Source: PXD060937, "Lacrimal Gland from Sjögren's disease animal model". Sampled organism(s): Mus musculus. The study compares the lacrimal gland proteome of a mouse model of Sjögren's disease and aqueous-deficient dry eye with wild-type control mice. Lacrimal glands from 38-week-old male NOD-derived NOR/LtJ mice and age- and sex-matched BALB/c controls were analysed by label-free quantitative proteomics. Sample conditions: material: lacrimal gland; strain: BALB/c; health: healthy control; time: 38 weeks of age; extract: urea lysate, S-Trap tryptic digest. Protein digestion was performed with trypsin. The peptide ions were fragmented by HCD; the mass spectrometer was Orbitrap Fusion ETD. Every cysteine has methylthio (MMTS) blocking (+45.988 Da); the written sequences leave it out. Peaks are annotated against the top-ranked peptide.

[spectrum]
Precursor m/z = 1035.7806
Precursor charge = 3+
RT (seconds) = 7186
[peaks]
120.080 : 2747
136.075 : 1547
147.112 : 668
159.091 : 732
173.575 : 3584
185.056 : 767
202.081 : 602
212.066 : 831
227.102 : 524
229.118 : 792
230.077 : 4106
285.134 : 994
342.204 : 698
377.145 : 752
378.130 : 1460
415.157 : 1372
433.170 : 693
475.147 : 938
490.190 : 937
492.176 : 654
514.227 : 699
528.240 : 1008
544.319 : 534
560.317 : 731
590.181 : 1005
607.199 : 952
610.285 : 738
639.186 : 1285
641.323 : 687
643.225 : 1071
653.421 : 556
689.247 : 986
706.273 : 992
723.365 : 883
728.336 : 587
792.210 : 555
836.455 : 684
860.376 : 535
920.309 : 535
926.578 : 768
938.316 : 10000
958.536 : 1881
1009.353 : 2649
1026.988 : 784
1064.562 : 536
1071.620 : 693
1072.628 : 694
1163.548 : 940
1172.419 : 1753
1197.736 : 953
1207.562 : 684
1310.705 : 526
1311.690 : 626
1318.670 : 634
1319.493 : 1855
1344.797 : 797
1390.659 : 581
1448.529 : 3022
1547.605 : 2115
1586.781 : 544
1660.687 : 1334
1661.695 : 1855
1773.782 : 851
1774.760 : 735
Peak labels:
| m/z | ion |
|---|---|
| 147.112 | y1 |
| 433.170 | y3 |
| 490.190 | y4 |
| 639.186 | y5 |
| 938.316 | y7 |
| 1009.353 | y8 |
| 1172.419 | y9 |
| 1319.493 | y10 |
| 1448.529 | y11 |
| 1547.605 | y12 |
| 1660.687 | y13 |
| 1773.782 | y14 |
| 230.077 | b2 |
| 377.145 | b3 |
| 492.176 | b4 |
| 607.199 | b5 |
| 706.273 | b6 |
| 415.157 | y3-H2O |
| 212.066 | b2-H2O |
| 475.147 | b4-NH3 |
| 590.181 | b5-NH3 |
| 689.247 | b6-NH3 |
| 202.081 | a2 |
| 229.118 | int DI |
| 342.204 | int DII |
| 378.130 | int FDD |
| 792.210 | int P(+15.99)WCGHC |
| 120.080 | imm F |
| 136.075 | imm Y |
| 159.091 | imm W |
| 1661.695 | y13 13C |
Candidate: DNFDDVVNNADIILVEFYAP(+15.99)WCGHCK, uncertain, 55% or DNFDDVVNNADIILVEFYAPW(+15.99)CGHCK, outside chance, 20%
Measured neutral mass: 3104.320 Da